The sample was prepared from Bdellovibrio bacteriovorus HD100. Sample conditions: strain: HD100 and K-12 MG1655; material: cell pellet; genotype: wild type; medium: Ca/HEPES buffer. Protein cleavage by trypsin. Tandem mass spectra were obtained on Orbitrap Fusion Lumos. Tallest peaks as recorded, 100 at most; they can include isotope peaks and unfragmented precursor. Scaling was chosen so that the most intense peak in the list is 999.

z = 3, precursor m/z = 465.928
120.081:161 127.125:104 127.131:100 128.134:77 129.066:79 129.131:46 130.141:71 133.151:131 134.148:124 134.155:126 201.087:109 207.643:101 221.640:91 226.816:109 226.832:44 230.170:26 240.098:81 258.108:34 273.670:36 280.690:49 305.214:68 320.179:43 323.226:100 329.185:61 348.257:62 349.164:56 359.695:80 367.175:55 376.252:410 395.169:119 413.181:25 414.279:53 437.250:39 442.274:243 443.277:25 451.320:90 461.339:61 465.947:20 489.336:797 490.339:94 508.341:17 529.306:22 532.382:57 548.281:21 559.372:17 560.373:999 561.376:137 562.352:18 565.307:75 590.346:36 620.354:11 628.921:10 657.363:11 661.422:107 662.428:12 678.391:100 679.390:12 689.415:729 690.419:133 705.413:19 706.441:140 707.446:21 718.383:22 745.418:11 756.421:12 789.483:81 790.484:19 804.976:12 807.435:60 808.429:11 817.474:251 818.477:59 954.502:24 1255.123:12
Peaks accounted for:
y3+ 437.250
y4+ 565.307
y5+ 678.391
y6+ 807.435
y7+ 954.502
b1+ 442.274
b1++ 221.640
b3+ 718.383
b3++ 359.695
y4-NH3+ 548.281
a1+ 414.279
Imm-F 120.081
intact tag 305.214
reporter 127.125
reporter 127.131
reporter 128.134
reporter 129.131
reporter 130.141
reporter 133.151
reporter 134.148
reporter 134.155
b1+ isotope 443.277
y5+ isotope 679.390
Best candidate: (tmtpro)-HFELQVYR
Confidence in the match: 99%
Also possible: none in contention
Modifications: a TMTpro tag on the N-terminus
Molecular formula: C59[13C]7H99N15[15N]2O16
Calculated mass: 1394.7631 Da
Matched intensity: 25%
Bond coverage: 5 of 7
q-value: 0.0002
Taxon: Bdellovibrio bacteriovorus
Order not shown by the fragments: V6-R8